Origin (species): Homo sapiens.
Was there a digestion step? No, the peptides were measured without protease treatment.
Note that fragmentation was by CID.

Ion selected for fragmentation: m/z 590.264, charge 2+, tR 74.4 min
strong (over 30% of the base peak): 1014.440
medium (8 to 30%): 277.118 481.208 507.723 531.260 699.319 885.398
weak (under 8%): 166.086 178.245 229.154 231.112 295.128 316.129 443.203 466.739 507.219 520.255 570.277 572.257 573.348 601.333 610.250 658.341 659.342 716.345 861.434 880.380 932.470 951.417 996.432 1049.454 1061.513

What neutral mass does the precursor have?
Evaluating 2 × (m/z − 1.00728) gives 1178.513 Da.

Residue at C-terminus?
Phenylalanine, written F.

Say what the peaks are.
y1 166.086 | y2-18 277.118 | y2 295.128 | EW internal 316.129 | y3 481.208 | b5 570.277 | y4 610.250 | b6 699.319 | b7 885.398 | b8-18 996.432 | b8 1014.440

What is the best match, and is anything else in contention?
LPTEEEWEF (prob. 99%)

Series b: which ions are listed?
b5, b6, b7 and b8.

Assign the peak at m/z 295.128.
The peak at m/z 295.128 belongs to y2, i.e. the last 2 residues (EF), charge 1+.

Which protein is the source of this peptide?
Inactive C-alpha-formylglycine-generating enzyme 2 (SUMF2, Q8NBJ7), residues 163 to 171.

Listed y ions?
y1, y2, y3 and y4.